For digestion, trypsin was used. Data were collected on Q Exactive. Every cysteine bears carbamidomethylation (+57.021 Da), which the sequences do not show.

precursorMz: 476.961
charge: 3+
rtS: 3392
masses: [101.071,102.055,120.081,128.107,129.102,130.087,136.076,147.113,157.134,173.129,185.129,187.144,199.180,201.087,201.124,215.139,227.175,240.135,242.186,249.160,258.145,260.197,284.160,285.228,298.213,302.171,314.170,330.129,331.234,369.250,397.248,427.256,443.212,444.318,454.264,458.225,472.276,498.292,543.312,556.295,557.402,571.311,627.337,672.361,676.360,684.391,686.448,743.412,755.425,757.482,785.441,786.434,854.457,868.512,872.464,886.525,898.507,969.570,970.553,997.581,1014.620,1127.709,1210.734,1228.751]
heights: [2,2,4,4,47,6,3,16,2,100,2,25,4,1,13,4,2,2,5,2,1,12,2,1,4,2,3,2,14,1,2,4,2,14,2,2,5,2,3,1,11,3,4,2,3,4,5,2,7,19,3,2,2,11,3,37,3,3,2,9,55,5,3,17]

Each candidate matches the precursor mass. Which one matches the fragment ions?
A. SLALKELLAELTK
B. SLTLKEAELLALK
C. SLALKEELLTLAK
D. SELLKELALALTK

B, i.e. SLTLKEAELLALK. Count the b and y ions that match: 3 for A, 14 for B, 5 for C and 2 for D.

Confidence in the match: secure
Fragment ions:
147.113 y1+
260.197 y2+
331.234 y3+
444.318 y4+
557.402 y5+
686.448 y6+
757.482 y7+
886.525 y8+
1014.620 y9+
1127.709 y10+
1228.751 y11+
201.124 b2+
302.171 b3+
872.464 b8+
129.102 y1-H2O+
130.087 y1-NH3+
242.186 y2-H2O+
868.512 y8-H2O+
1210.734 y11-H2O+
284.160 b3-H2O+
397.248 b4-H2O+
854.457 b8-H2O+
173.129 a2+
157.134 int. LA-CO
185.129 int. LA
187.144 int. LT-CO
199.180 int. LL-CO
201.087 int. EA
215.139 int. LT
227.175 int. LL
240.135 int. KE-H2O
258.145 int. KE
298.213 int. LLA
314.170 int. AEL
330.129 int. EAE
427.256 int. AELL
443.212 int. EAEL
458.225 int. KEAE
472.276 int. TLKE
102.055 imm E